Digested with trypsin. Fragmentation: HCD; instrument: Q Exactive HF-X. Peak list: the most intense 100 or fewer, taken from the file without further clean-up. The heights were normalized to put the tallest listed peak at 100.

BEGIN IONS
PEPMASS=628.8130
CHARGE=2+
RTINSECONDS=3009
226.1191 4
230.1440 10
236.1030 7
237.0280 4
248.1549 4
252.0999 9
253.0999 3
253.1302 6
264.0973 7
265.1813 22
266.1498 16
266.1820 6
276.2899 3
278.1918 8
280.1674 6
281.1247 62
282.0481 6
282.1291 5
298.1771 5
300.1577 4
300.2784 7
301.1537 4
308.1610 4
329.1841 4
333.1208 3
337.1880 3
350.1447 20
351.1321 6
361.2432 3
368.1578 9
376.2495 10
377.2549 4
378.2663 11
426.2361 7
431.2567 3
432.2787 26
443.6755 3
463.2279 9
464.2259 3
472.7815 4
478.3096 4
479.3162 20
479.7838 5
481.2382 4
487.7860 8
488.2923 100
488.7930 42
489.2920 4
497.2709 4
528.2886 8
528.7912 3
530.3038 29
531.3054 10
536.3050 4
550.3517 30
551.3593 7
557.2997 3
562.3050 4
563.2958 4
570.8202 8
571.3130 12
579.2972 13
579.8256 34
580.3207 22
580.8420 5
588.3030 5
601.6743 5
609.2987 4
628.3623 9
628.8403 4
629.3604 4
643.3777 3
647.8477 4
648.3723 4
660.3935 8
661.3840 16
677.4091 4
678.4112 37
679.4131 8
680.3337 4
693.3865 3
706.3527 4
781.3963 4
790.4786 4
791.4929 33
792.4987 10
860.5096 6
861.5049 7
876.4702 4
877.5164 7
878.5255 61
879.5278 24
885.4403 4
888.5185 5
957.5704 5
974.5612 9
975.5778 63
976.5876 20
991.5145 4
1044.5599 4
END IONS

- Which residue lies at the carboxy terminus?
  K, that is, lysine.

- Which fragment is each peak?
  248.1549 [y2-NH3], 265.1813 [y2], 266.1820 [y2 isotope], 280.1674 [int PSI-H2O], 281.1247 [b3-H3PO4], 282.0481 [b2], 282.1291 [b3-H3PO4 isotope], 298.1771 [int PSI], 301.1537 [int QAT], 329.1841 [int SIQ], 361.2432 [y3-NH3], 368.1578 [b4-H3PO4], 378.2663 [y3], 426.2361 [int PSIQ], 431.2567 [y8-NH3²⁺], 479.3162 [y4], 479.7838 [y9-NH3²⁺], 481.2382 [b5-H3PO4], 488.2923 [y9²⁺], 488.7930 [y9²⁺ isotope], 489.2920 [y9²⁺ 2nd isotope], 497.2709 [int PSIQA], 536.3050 [y10-H2O²⁺], 550.3517 [y5], 551.3593 [y5 isotope], 579.8256 [parent-H3PO4²⁺], 609.2987 [b6-H3PO4], 660.3935 [y6-H2O], 661.3840 [y6-NH3], 678.4112 [y6], 679.4131 [y6 isotope], 680.3337 [b7-H3PO4], 791.4929 [y7], 792.4987 [y7 isotope], 860.5096 [y8-H2O], 861.5049 [y8-NH3], 878.5255 [y8], 879.5278 [y8 isotope], 957.5704 [y9-H2O], 975.5778 [y9], 976.5876 [y9 isotope]

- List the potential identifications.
  * S[Phospho]NPSIQATLNK[Label:2H(4)] | very high, 99%

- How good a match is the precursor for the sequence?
  Theoretical m/z = 628.8128, thus error = +0.2 ppm.